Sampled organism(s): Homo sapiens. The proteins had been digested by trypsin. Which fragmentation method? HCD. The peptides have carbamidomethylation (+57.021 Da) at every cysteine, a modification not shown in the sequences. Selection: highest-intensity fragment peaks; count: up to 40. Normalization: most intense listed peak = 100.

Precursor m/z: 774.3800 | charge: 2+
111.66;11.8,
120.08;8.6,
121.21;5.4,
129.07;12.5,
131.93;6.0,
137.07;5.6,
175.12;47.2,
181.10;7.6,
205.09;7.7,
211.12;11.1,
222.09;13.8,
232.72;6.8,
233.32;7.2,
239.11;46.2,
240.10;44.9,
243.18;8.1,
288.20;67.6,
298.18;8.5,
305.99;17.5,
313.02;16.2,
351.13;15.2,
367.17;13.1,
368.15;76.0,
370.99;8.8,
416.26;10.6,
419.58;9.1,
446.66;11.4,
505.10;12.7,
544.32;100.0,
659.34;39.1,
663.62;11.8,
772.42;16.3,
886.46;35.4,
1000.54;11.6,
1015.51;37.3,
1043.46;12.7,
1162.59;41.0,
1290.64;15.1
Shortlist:
* QQQFENLDQQLR isolated at M+1	90%
Formula: C65H103N21O23
Calculated mass: 1545.7536 Da
Intensity explained: 71%
Bond coverage: 10 of 11
Source protein: Sorting nexin-2 (SNX2, O60749)
Protein's organism: Homo sapiens
Neutral mass: 1546.745 Da (M+1 peak)
Residues the ladder does not order: none
Peak identities:
imm. F: 120.08
y1: 175.12
b2-H2O: 239.11
b2-NH3: 240.10
y2: 288.20
b3-H2O: 367.17
b3-NH3: 368.15
y3: 416.26
y4: 544.32
y5: 659.34
y6: 772.42
y7: 886.46
y8: 1015.51
y9: 1162.59
y10: 1290.64